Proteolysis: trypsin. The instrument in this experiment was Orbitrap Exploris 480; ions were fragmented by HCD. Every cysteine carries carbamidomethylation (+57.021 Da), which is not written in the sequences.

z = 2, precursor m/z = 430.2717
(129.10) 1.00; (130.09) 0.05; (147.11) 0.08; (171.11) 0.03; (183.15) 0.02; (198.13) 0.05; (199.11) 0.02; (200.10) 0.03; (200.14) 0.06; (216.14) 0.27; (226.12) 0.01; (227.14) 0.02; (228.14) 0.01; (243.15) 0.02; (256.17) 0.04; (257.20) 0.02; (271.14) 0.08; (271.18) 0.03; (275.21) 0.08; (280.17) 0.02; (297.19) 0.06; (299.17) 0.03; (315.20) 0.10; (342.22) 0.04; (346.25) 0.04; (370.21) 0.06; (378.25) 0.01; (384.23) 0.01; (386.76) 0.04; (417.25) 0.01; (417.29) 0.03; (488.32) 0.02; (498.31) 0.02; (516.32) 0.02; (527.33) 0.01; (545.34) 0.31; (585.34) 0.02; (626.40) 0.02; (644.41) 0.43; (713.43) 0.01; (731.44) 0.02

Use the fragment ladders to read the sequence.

The neutral mass is 858.529 Da for the 2+ precursor at m/z 430.2717.

With water plus a proton (19.018) as the starting point, the y ladder from the C-terminus reads:
y1 147.11: +128.09 = K
y2 275.21: +128.10 = K
y3 346.25: +71.04 = A
y4 417.29: +71.04 = A
y5 488.32: +71.03 = A
y6 545.34: +57.02 = G
y7 644.41: +99.07 = V
Intact peptide (MH+) less the final y ion: 215.13 = a gap that fits K + S (order open)

Start at 1.007 (a proton) and follow the b series from the N-terminus:
b2 216.14: +215.13 = a gap that fits K + S (order open)
b3 315.20: +99.06 = V
b? 585.34: +270.14 = a gap that fits N + R (order open)
b? 713.43: +128.09 = K
Gap between the last b ion and the whole peptide (MH+, less water): 128.10 = K

Reading, N- to C-terminus: (215.13 Da)VGAAAKK (unresolved stretches are given as masses).

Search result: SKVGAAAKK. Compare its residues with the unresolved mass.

SK accounts for the 215.13 gap (calc. 215.127).
Total: 858.529 Da calculated, 858.529 Da from the precursor.

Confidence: 99%
Assignments:
  129.10 y1-H2O
  644.41 y7
  545.34 y6
  216.14 b2
  315.20 b3
  275.21 y2
  271.14 internal GAAA
  147.11 y1
  200.14 internal AK
  297.19 b3-H2O
  130.09 y1-NH3
  198.13 b2-H2O
  386.76 y8²⁺
  342.22 internal AAAK
  346.25 y3
  299.17 internal VGAA
  417.29 y4
  200.10 internal GAA
  271.18 internal AAK
  488.32 y5
  199.11 b2-NH3
  585.34 b7
  257.20 y2-H2O
  378.25 y8-NH3²⁺
  713.43 b8
  228.14 internal VGA